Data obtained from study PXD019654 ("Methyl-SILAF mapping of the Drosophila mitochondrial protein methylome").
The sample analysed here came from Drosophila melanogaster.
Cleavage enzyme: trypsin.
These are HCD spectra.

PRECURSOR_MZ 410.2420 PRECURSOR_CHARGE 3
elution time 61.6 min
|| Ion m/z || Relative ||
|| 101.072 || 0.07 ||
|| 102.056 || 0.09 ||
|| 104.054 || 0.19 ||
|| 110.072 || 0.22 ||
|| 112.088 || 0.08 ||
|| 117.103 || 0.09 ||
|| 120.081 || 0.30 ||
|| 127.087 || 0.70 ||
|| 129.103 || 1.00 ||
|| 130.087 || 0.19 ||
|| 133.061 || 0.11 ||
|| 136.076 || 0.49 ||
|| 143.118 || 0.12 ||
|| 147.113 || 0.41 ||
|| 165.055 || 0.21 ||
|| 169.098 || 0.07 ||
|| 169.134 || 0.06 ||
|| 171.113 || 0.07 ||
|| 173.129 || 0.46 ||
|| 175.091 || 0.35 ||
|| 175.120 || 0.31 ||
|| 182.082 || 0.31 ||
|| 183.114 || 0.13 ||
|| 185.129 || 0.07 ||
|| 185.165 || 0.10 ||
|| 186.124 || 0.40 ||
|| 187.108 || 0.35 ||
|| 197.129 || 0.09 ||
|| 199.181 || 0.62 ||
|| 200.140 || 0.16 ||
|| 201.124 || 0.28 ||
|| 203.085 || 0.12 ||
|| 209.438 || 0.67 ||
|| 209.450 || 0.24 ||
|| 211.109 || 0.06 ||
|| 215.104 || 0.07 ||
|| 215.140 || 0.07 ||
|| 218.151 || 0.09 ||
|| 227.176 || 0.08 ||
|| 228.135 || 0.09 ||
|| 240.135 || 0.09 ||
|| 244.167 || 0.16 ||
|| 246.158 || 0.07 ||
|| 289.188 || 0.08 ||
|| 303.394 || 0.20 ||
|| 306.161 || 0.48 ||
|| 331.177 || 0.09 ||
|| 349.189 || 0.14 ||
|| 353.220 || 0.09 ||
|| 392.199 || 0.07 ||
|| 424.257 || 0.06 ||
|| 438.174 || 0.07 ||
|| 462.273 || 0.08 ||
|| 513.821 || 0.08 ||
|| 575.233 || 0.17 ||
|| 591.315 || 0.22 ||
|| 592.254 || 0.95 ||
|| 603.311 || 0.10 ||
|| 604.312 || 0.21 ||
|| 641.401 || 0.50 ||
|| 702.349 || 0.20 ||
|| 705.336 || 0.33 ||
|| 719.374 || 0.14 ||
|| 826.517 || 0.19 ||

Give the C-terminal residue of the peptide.
The residue is lysine (K).

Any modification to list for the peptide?
The answer is no.

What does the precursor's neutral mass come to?
First m/z − 1.00728, then × 3: 1227.704 Da.

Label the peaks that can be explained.
147.113 = y1 +K | 218.151 = y2 +A | 289.188 = y3 +A | 641.401 = y7 | 826.517 = y9 +GK | 513.821 = y11++ +TV | 203.085 = b2 +AM | 129.103 = y1-H2O | 130.087 = y1-NH3 | 200.140 = y2-H2O | 201.124 = y2-NH3 | 175.091 = a2 | 104.054 = imm(M)

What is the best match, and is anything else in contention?
AMTVGKPAAIAAK, near certain

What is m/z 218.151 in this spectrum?
That peak, m/z 218.151, is y2: the last 2 residues (AK), charge 1+.